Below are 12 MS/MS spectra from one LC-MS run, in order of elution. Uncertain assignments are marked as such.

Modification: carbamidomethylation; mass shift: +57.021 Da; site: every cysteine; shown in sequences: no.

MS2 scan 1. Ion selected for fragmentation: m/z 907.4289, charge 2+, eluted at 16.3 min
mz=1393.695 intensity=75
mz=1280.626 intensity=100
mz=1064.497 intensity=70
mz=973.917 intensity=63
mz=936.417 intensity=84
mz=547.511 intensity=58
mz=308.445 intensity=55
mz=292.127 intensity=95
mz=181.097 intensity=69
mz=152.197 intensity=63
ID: YQEITDKSNTVDDASK
Confidence: 60%
Other contenders: another sequence or form (40%)
Measured neutral mass: 1812.843 Da
Fragment ions: 292.127 b2, 936.417 y9, 1393.695 y13

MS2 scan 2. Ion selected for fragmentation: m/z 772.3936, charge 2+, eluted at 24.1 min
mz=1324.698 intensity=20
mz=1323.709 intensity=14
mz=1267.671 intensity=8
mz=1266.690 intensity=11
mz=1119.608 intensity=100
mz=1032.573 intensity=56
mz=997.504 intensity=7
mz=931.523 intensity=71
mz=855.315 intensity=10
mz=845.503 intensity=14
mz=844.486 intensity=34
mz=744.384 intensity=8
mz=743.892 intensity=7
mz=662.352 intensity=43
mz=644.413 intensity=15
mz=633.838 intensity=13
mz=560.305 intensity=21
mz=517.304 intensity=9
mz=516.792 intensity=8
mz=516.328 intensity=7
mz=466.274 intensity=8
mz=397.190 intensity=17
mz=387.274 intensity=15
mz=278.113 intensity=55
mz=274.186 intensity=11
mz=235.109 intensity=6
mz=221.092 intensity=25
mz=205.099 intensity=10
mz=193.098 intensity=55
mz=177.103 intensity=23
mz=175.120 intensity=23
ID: GYGFSTSAEKEIVR
Confidence: 99%
Chemical formula: C68H106N18O23 | Cleavages seen: 11 of 13 | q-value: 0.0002 | Measured neutral mass: 1542.773 Da | Residues the ladder does not order: A8-E9, K10-E11
Fragment ions: 175.120 y1, 177.103 int GF-28, 193.098 a2, 205.099 int GF, 221.092 b2, 235.109 int FS, 274.186 y2, 278.113 b3, 387.274 y3, 516.792 y9^2+, 560.305 y10^2+, 633.838 y11^2+, 644.413 y5, 662.352 y12^2+, 743.892 y13^2+, 844.486 y7, 931.523 y8, 1032.573 y9, 1119.608 y10, 1266.690 y11, 1323.709 y12

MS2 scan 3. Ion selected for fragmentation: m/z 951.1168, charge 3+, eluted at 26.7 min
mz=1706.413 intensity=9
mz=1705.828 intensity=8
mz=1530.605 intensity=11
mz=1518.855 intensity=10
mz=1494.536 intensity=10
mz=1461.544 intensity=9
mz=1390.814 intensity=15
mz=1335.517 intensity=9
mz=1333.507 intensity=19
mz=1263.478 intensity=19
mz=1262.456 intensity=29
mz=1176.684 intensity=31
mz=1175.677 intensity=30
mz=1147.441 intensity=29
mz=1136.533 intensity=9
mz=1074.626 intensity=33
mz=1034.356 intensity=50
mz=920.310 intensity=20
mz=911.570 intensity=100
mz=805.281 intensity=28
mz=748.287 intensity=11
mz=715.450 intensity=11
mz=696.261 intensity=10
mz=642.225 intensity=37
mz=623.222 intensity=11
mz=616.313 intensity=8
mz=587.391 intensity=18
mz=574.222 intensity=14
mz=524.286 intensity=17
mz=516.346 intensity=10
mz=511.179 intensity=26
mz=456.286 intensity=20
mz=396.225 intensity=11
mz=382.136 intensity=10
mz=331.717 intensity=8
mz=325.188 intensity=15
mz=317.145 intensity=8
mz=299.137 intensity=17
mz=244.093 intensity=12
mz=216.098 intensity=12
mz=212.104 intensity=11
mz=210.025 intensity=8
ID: [Acetyl]-SDHEMYDNIDAGASQTYPVQAGAIKK
Confidence: 99%
Chemical formula: C122H187N33O44S | Cleavages seen: 16 of 25 | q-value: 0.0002 | Measured neutral mass: 2850.329 Da | Residues the ladder does not order: S1-H3, G12-A13, S14-Q15, P18-V19, G22-K26
Fragment ions: 216.098 int SQ, 244.093 int DAG, 299.137 int SQT-18, 317.145 int SQT, 325.188 int PVQ, 382.136 b3, 396.225 int PVQA, 456.286 y9^2+, 511.179 b4, 516.346 y5, 524.286 int PVQAGA, 574.222 b9^2+, 587.391 y6, 623.222 b10-17^2+, 642.225 b5, 715.450 y7, 805.281 b6, 911.570 y9, 920.310 b7, 1034.356 b8, 1074.626 y10, 1147.441 b9, 1175.677 y11, 1176.684 y11 isotope, 1262.456 b10, 1333.507 b11, 1461.544 b13, 1518.855 y15, 1530.605 b14-18

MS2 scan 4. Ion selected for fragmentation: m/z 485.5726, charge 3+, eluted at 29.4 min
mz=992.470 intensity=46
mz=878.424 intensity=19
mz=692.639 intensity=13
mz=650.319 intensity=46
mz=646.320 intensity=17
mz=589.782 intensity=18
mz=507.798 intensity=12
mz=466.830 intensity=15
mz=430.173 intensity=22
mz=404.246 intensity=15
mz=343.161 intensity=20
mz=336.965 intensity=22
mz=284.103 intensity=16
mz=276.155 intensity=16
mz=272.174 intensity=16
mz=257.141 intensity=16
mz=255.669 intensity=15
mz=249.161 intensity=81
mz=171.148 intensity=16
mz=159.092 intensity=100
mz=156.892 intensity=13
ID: YIWNEVMDKEK
Confidence: 99%
Chemical formula: C66H99N15O20S | Cleavages seen: 7 of 10 | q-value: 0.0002 | Measured neutral mass: 1453.696 Da | Residues the ladder does not order: E5-V6, M7-D8, E10-K11
Fragment ions: 159.092 immonium W, 249.161 a2, 276.155 y2, 343.161 int NEV, 404.246 y3, 430.173 int WNE, 589.782 y9^2+, 646.320 y10^2+, 650.319 y5, 878.424 y7, 992.470 y8

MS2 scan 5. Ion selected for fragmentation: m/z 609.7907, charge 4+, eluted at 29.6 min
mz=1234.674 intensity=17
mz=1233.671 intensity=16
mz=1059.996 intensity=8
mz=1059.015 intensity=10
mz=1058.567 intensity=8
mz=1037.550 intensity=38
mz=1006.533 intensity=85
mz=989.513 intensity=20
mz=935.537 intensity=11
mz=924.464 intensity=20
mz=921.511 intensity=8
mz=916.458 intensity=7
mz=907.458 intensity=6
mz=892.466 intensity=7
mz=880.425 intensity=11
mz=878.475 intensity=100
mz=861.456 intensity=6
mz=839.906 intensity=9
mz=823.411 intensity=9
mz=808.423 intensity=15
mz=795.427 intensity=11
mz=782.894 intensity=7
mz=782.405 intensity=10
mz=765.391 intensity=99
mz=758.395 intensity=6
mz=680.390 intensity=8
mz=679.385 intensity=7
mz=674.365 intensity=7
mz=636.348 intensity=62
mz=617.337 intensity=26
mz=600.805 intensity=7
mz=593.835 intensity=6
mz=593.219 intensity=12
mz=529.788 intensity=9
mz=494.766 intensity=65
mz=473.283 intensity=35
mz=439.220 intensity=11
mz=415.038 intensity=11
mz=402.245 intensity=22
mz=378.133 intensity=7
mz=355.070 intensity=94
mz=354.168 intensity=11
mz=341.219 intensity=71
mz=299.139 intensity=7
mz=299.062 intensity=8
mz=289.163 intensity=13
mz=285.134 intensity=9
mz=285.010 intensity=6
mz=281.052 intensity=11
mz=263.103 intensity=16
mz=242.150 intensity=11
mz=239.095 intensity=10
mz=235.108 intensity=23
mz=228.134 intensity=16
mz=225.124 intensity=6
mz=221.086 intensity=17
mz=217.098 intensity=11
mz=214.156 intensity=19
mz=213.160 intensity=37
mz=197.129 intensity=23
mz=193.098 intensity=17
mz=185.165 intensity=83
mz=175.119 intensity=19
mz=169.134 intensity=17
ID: VGYGDNADEDVDKHIEYLVER
Confidence: 90%
Chemical formula: C105H158N28O39 | Cleavages seen: 8 of 20 | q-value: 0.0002 | Measured neutral mass: 2435.134 Da | Residues the ladder does not order: V1-A7, D8-E9, D10-D12, Y17-E20
Fragment ions: 175.119 y1, 529.788 y8^2+, 593.835 y9^2+, 679.385 y5, 758.395 y12^2+, 808.423 y6, 880.425 y14^2+, 921.511 y7, 1058.567 y8
Probably co-isolated: FDDTNPVLEDIKYEK/3 at m/z 609.30, with 263.103 b2, 378.133 b3, 439.220 y3, 593.219 b5, 795.427 y6, 1037.550 y8, 1233.671 y10

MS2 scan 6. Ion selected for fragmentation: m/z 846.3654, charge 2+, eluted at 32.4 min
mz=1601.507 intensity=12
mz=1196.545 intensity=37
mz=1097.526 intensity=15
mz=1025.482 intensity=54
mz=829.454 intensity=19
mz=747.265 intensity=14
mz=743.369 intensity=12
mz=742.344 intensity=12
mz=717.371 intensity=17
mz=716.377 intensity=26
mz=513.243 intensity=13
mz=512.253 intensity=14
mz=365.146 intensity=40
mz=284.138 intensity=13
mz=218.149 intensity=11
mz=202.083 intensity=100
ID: SNYMGNPWTEYMAK
Confidence: 99%
Chemical formula: C75H106N18O23S2 | Cleavages seen: 7 of 13 | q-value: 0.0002 | Measured neutral mass: 1690.716 Da | Residues the ladder does not order: S1-N2, G5-N6, P7-W8, T9-E10, Y11-M12, A13-K14
Fragment ions: 202.083 b2, 218.149 y2, 284.138 int PW, 365.146 b3, 512.253 y4, 513.243 y8^2+, 742.344 y6, 1025.482 y8, 1196.545 y10

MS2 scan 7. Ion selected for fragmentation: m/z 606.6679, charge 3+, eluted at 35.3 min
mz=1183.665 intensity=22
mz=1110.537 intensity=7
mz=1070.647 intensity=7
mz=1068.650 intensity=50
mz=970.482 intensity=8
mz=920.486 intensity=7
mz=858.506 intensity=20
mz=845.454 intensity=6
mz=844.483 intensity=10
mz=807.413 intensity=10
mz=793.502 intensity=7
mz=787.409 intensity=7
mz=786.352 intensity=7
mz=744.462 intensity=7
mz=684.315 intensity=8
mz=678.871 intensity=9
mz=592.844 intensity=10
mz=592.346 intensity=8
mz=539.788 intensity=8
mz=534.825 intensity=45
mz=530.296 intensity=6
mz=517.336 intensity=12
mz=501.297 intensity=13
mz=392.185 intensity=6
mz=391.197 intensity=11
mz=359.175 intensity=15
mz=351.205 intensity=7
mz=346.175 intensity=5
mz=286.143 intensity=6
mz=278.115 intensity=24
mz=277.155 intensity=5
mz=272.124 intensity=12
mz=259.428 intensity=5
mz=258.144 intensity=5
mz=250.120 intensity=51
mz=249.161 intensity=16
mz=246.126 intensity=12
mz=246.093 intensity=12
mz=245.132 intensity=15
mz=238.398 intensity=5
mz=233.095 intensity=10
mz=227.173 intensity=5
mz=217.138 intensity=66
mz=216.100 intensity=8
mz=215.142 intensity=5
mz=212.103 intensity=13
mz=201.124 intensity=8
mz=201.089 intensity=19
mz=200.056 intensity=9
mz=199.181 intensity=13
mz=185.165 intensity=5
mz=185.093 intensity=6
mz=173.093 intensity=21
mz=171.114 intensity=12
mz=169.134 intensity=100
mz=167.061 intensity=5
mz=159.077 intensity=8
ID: LMNYIDPLNNIKLEK
Confidence: 99%
Chemical formula: C82H136N20O24S | Cleavages seen: 7 of 14 | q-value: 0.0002 | Measured neutral mass: 1816.982 Da | Residues the ladder does not order: L1-M2, Y4-I5, P7-L8, N10-I11, K12-K15
Fragment ions: 217.138 a2, 245.132 b2, 258.144 y2-18, 359.175 b3, 391.197 int NYI, 392.185 int YID, 517.336 y4, 534.825 y9^2+, 592.346 y10^2+, 592.844 y10^2+ isotope, 744.462 y6, 858.506 y7, 1068.650 y9, 1183.665 y10

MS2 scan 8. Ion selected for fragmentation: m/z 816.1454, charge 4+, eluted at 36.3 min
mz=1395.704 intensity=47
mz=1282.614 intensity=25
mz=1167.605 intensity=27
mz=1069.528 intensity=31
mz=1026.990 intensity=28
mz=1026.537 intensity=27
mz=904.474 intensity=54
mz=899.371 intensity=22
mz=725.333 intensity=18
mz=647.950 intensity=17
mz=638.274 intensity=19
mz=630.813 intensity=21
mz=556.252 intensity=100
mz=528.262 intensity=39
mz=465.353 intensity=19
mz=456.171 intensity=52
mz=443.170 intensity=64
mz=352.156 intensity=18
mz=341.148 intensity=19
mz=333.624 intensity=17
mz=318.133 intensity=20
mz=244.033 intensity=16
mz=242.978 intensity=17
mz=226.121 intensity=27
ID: NPCAIPQDDLSNEGIEIIDYVDKKEEEK
Confidence: 90%
Chemical formula: C139H221N35O53S | Cleavages seen: 7 of 27 | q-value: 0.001 | Measured neutral mass: 3260.552 Da | Residues the ladder does not order: N1-A4, P6-L10, S11-E13, G14-I17, Y20-K28
Fragment ions: 341.148 int PQD, 443.170 b4, 456.171 int PQDD, 528.262 a5, 556.252 b5, 904.474 y15^2+, 1069.528 y18^2+, 1167.605 y9, 1282.614 y10, 1395.704 y11

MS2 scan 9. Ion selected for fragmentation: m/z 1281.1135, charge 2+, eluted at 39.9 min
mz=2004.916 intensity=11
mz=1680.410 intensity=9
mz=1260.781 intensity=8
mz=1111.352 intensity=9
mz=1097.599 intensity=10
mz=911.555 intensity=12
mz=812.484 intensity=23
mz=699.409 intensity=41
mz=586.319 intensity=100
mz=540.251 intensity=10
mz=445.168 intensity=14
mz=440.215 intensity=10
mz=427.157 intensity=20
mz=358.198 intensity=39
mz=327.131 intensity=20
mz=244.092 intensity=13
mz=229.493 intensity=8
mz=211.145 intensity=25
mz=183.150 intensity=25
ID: NENSIGNAEEENYWVLLPDNLK
Confidence: 90%
Chemical formula: C112H169N29O40 | Cleavages seen: 6 of 21 | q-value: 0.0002 | Measured neutral mass: 2560.212 Da | Residues the ladder does not order: N1-E2, N3-S4, I5-W14, P18-K22
Fragment ions: 183.150 int LP-28, 211.145 int LP, 244.092 b2, 327.131 int PDN, 427.157 b4-18, 440.215 int LPDN, 445.168 b4, 586.319 y5, 699.409 y6, 812.484 y7, 911.555 y8

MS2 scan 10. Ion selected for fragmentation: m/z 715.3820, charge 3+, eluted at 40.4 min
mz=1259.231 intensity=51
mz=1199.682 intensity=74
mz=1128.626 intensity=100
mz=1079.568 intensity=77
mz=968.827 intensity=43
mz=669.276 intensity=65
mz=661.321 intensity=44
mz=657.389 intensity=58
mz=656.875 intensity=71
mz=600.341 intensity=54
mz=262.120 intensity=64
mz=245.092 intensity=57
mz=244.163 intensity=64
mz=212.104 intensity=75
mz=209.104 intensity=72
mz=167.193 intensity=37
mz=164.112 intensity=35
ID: FNDNDLLLAAESLKELNPK
Confidence: 90%
Chemical formula: C95H154N24O32 | Cleavages seen: 6 of 18 | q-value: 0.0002 | Measured neutral mass: 2143.124 Da | Residues the ladder does not order: F1-N2, D3-L7, A10-K14, E15-N17, P18-K19
Fragment ions: 212.104 int NP, 244.163 y2, 245.092 b2-17, 262.120 b2, 600.341 y5, 656.875 y12^2+, 1128.626 y10, 1199.682 y11

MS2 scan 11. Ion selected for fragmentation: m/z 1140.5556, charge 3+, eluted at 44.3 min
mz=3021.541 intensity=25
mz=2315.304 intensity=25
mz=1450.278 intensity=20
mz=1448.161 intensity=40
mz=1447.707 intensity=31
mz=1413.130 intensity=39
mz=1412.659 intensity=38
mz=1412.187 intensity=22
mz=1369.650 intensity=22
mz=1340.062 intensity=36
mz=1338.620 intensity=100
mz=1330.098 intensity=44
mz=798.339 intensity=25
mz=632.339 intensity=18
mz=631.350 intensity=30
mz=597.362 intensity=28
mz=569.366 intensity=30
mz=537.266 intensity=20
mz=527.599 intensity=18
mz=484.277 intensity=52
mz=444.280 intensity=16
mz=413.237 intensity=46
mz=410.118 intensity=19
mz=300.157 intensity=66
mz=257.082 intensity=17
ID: GLEILAFPTSQFLNQEFDNTKDICTFNEK
Confidence: 90%
Chemical formula: C153H231N37O50S | Cleavages seen: 7 of 28 | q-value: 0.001 | Measured neutral mass: 3418.645 Da | Residues the ladder does not order: G1-E3, L5-A6, P8-D18, N19-I23, C24-T25, F26-K29
Fragment ions: 300.157 b3, 413.237 b4, 537.266 y4, 569.366 a6, 597.362 b6, 798.339 y6, 1330.098 y22-17^2+, 1338.620 y22^2+, 1369.650 y11

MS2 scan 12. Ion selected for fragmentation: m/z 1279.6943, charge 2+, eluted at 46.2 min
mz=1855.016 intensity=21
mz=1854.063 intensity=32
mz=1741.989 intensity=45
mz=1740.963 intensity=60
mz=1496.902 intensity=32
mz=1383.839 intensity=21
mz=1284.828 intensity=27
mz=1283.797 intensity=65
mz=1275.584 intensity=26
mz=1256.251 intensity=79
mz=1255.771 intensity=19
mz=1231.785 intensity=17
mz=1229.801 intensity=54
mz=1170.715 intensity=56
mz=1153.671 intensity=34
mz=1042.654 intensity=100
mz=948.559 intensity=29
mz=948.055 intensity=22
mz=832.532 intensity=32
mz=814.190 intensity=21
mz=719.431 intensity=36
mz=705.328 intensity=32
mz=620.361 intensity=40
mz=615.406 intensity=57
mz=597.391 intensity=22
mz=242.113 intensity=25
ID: TGTISNMIDENVIQPLLVTSTAIK
Confidence: 90%
Chemical formula: C111H192N28O38S | Cleavages seen: 8 of 23 | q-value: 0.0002 | Measured neutral mass: 2557.374 Da | Residues the ladder does not order: T1-M7, D9-E10, N11-V12, P15-L17, T19-K24
Fragment ions: 242.113 b3-18, 620.361 y6, 705.328 b7, 719.431 y7, 1042.654 y10, 1153.671 y11-17, 1170.715 y11, 1275.584 b12, 1283.797 y12, 1496.902 y14, 1740.963 y16, 1854.063 y17

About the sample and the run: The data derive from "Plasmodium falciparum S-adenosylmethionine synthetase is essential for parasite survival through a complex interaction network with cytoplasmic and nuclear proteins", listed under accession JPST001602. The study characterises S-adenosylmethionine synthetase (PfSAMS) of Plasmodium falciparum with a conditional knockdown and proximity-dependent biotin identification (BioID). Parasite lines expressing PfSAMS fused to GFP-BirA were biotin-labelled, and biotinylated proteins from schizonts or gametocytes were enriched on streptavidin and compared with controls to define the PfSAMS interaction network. Proteins were digested with trypsin. The technique used to fragment the peptides was HCD.